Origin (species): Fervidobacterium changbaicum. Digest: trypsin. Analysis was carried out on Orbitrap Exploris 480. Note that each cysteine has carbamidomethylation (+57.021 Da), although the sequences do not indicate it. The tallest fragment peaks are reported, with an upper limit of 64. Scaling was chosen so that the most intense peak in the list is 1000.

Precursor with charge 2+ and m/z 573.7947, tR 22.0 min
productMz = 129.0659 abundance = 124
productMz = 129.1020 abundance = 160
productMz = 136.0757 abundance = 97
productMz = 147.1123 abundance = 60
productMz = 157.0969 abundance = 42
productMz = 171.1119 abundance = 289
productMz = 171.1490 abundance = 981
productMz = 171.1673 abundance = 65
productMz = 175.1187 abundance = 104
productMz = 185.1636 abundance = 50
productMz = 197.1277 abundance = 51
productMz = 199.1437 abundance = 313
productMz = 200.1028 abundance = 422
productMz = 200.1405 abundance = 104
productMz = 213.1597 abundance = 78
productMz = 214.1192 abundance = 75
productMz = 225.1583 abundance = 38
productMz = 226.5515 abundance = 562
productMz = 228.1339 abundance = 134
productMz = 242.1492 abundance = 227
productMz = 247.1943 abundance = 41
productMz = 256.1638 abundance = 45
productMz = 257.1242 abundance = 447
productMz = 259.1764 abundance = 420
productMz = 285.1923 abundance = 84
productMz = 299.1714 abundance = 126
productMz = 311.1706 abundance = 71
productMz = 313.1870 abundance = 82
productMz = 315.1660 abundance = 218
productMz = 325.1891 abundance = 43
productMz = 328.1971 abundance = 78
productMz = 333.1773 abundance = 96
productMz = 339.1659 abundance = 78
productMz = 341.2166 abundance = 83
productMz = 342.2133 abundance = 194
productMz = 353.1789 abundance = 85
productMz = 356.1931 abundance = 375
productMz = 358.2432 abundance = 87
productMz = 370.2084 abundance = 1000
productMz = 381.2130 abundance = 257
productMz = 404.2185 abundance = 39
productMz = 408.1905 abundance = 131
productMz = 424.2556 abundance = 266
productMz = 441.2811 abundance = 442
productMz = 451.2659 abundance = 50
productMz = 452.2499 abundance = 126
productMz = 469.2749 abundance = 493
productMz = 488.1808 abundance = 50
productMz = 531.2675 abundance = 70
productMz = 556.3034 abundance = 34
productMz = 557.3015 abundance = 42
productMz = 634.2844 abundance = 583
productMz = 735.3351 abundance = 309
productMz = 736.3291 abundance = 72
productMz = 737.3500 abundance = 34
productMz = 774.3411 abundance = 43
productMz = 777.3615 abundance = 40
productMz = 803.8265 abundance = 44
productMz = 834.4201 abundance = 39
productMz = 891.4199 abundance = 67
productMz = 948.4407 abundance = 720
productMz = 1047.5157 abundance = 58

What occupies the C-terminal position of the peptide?
Lysine, symbol K.

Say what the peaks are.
[(147.1123, "y1 +K"), (408.1905, "y3 +CT"), (634.2844, "y5 +PE"), (735.3351, "y6 +T"), (891.4199, "y8 +GV"), (948.4407, "y9 +G"), (1047.5157, "y10 +V"), (199.1437, "b2 +VV"), (256.1638, "b3 +G"), (313.1870, "b4 +G"), (129.1020, "y1-H2O"), (171.1490, "a2"), (285.1923, "a4"), (214.1192, "int(VGG)"), (315.1660, "int(GGVT)"), (488.1808, "int(TPEC)")]

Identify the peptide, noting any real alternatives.
  VVGGVTPECTK [0.99]

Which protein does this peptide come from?
Nucleotide sugar dehydrogenase (CBS1_08435, A0ABX5QT96), residues 179 to 189.

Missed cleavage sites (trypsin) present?
None were missed.

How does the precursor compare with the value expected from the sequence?
Theoretical m/z 573.7948; mass error -0.2 ppm.

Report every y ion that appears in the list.
y1, y3, y5, y6, y8, y9 and y10.